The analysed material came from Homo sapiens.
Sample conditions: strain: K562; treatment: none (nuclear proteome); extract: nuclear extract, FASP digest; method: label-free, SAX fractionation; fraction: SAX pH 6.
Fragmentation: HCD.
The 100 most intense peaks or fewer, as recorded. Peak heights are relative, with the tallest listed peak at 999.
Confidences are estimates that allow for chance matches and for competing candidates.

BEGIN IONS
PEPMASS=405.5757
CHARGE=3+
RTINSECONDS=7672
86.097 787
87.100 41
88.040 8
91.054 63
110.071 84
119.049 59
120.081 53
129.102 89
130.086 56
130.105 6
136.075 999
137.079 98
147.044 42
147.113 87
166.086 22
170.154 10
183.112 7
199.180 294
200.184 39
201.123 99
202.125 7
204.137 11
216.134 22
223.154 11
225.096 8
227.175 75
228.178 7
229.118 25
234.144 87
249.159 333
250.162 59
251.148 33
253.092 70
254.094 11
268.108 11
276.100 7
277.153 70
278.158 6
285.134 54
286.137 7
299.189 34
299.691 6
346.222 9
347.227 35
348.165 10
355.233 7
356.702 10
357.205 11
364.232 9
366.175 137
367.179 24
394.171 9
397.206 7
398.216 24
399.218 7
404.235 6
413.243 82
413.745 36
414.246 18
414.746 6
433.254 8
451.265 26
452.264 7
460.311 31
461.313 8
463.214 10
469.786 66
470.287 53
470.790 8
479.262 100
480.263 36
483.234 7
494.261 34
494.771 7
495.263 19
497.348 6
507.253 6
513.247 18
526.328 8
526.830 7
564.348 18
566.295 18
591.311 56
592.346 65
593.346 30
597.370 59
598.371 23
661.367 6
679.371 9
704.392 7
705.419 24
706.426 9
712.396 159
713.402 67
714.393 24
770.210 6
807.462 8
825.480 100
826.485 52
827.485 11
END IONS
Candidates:
1) YLIIDHLISK (confidence 99%)
Monoisotopic mass: 1213.7071 Da; Precursor mass error: -1.5 ppm; Share of listed intensity explained: 85%; Cleavages seen: 9 of 9; Protein's organism: Homo sapiens; Neutral mass: 1213.705 Da; Residues whose order the peaks leave open: none
Fragment assignments:
* 136.075 = Y immonium
* 86.097 = L/I immonium
* 249.159 = a2
* 199.180 = LI-CO internal
* 712.396 = y6
* 366.175 = IDH internal
* 825.480 = y7
* 479.262 = IIDH internal
* 201.123 = IS internal
* 137.079 = Y immonium iso1
* 129.102 = y1-H2O
* 234.144 = y2
* 147.113 = y1
* 110.071 = H immonium
* 413.243 = y7++
* 227.175 = LI internal
* 253.092 = DH internal
* 277.153 = b2
* 713.402 = y6 iso1
* 469.786 = y8++
* 597.370 = y5
* 250.162 = a2 iso1
* 130.086 = y1-NH3
* 470.287 = y8++ iso1
* 826.485 = y7 iso1
* 87.100 = L/I immonium iso1
* 200.184 = LI-CO internal iso1
* 413.745 = y7++ iso1
* 480.263 = IIDH internal iso1
* 347.227 = y3
* 299.189 = y5++
* 251.148 = HL internal
* 460.311 = y4
* 451.265 = HLIS internal
* 229.118 = ID internal
* 367.179 = IDH internal iso1
* 598.371 = y5 iso1
* 216.134 = y2-H2O
* 414.246 = y7++ iso2
* 254.094 = DH internal iso1
* 827.485 = y7 iso2
* 223.154 = HL-CO internal
* 356.702 = y6++
* 364.232 = HLI internal
* 88.040 = D immonium
* 225.096 = DH-CO internal
* 807.462 = y7-H2O
* 526.328 = y9++
* 461.313 = y4 iso1
* 470.790 = y8++ iso2
* 183.112 = IS-H2O internal
* 452.264 = HLIS internal iso1
* 228.178 = LI internal iso1
* 202.125 = IS internal iso1
* 526.830 = y9++ iso1
* 414.746 = y7++ iso3
* 299.691 = y5++ iso1
* 278.158 = b2 iso1
* 130.105 = y1-H2O iso1